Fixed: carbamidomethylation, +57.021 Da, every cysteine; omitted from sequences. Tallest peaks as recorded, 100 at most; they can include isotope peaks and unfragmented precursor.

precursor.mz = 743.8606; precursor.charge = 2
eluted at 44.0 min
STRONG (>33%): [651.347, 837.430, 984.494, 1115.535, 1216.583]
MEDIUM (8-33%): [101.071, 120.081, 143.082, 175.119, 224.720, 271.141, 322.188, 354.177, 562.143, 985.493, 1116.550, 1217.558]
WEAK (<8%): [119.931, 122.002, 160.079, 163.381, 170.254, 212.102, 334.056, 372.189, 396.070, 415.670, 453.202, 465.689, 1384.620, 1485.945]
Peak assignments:
984.494	y7
1115.535	y8
1216.583	y9
837.430	y6
651.347	y5
985.493	y7 M+1
101.071	imm. Q
271.141	b3
143.082	b2
120.081	imm. F
175.119	y1
322.188	y2
354.177	b4-18
372.189	b4
First choice: AAQTMFWSELFR
Reliability: 0.99
Calculated monoisotopic mass: 1485.7075 Da
Protein: NADH dehydrogenase (Ubiquinone) 23 kDa subunit (ND23, A0ABQ8S9T6)
Protein positions: 52-63
Species: Periplaneta americana

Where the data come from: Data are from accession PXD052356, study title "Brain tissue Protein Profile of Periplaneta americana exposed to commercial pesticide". Taxonomy: Periplaneta americana. Recorded for this sample: material: brain tissue; treatment: commercial pesticide (Laxman Rekha). Proteolytic enzyme: trypsin. These are HCD spectra acquired on Q Exactive.